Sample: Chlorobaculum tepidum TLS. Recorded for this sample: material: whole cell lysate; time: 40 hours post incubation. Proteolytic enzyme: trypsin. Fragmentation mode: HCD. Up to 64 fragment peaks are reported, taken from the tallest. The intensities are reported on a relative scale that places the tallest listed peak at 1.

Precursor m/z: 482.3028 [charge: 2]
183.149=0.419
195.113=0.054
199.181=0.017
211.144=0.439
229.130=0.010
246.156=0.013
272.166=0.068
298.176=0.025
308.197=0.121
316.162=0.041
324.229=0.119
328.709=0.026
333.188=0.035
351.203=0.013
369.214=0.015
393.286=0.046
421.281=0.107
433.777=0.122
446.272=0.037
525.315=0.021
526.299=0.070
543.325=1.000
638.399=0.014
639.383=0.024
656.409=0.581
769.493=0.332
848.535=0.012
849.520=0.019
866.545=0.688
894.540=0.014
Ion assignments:
PI-CO internal	183.149
b_2	195.113
PI internal	211.144
y_2-NH3	229.130
y_2	246.156
y_5²⁺	272.166
PIS internal	298.176
b_3	308.197
y_3-NH3	316.162
PIL internal	324.229
y_6²⁺	328.709
y_3	333.188
PISA internal	369.214
a_4	393.286
b_4	421.281
y_8²⁺	433.777
y_4	446.272
y_5-H2O	525.315
y_5-NH3	526.299
y_5	543.325
y_6-H2O	638.399
y_6-NH3	639.383
y_6	656.409
y_7	769.493
y_8-H2O	848.535
y_8-NH3	849.520
y_8	866.545
Putative peptide: PPILPISAR 99%
Modified residues: none
Elemental formula: C45H78N12O11
Theoretical neutral mass: 962.5913 Da
Mass error: -0.3 ppm
Share of listed intensity explained: 99%
Backbone bonds with an ion: 7 of 8
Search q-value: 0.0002
Protein match: C-type cytochrome, putative (CT2026, Q8KAX5)
Location: 68-76
Protein's organism: Chlorobaculum tepidum
Termini: one end was not made by the enzyme